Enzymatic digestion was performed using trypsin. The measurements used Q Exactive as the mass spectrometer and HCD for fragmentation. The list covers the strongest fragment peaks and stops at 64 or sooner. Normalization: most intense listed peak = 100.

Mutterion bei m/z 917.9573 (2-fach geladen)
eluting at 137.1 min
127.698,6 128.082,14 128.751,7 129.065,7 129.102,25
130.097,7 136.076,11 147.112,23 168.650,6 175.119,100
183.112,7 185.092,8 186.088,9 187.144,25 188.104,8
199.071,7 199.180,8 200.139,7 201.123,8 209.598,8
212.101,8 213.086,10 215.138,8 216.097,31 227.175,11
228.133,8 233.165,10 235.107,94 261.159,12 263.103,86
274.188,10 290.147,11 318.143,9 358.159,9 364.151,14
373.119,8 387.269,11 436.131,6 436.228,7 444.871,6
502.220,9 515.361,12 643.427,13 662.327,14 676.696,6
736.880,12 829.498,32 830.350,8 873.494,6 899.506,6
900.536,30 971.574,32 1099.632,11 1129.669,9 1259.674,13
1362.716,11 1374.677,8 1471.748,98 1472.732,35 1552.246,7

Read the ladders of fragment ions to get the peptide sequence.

With a charge of 2+, the precursor at m/z 917.9573 amounts to 1833.900 Da as a neutral molecule.

With water plus a proton (19.018) as the starting point, the y ladder from the C-terminus reads:
y1 175.119: +156.101 = R
y2 274.188: +99.069 = V
y3 387.269: +113.081 = L/I
y4 515.361: +128.092 = K
y5 643.427: +128.066 = Q
y6 829.498: +186.071 = W
y7 900.536: +71.038 = A
y8 971.574: +71.038 = A
y9 1099.632: +128.058 = Q
y10 1259.674: +160.042 = C(+57.02)
y12 1471.748: +212.074 = maybe D + P; order not shown
Last y ion to MH+: 363.16 = a gap (residues unknown)

b ladder as read from the N-terminus, with a proton (1.007) as the base:
b2 263.103: +262.096 = maybe D + F, or M + M; order not shown
b3 364.151: +101.048 = T

Partial sequence: [gap 262.096]T[gap 212.074]C[Carbamidomethyl]QAAWQKLVR. I and L are not distinguished.

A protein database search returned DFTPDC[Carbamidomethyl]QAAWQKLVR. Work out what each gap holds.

262.096: DF, 262.095 by calculation
212.074: PD, 212.080 by calculation
Calculated mass 1833.883 Da; observed 1833.900 Da.

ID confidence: fairly confident, 90%
Peak assignments: 175.119 = y1+, 1471.748 = y12+, 235.107 = a2+, 263.103 = b2+, 829.498 = y6+, 971.574 = y8+, 900.536 = y7+, 364.151 = b3+, 1259.674 = y10+, 643.427 = y5+, 515.361 = y4+, 387.269 = y3+, 1099.632 = y9+, 213.086 = PD internal, 274.188 = y2+, 185.092 = PD-CO internal, 1374.677 = y11+, 373.119 = PDC[Carbamidomethyl] internal